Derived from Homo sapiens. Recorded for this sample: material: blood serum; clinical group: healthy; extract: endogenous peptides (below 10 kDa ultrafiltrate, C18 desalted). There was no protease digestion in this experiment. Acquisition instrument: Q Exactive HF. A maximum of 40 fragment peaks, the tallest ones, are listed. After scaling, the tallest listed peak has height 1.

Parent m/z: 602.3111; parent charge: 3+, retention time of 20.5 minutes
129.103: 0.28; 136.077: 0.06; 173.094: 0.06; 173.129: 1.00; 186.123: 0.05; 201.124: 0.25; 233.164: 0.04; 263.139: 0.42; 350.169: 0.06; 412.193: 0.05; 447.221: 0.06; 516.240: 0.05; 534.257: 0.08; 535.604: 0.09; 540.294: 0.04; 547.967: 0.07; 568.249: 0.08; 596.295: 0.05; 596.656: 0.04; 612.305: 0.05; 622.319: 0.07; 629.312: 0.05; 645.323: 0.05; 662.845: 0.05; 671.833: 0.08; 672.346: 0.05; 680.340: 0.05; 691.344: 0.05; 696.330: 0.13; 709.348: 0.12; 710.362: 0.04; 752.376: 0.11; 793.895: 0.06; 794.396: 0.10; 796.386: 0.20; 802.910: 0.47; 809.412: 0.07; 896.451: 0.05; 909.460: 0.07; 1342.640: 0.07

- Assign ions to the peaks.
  {"a2": 173.129, "GK internal": 186.123, "b2": 201.124, "y2": 263.139, "y3": 350.169, "y15^3": 535.604, "parent-18^3": 596.295, "b12-17^2": 612.305, "y6": 622.319, "y7-18": 691.344, "y7": 709.348, "y7 iso1": 710.362, "y14^2": 752.376, "y15-18^2": 793.895, "y15-17^2": 794.396, "y8": 796.386, "y15^2": 802.910, "b8": 896.451, "y9": 909.460}

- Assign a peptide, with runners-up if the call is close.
  SLTSNHQKISSGKSSPF
Posterior probability: 99%
Other possibilities: none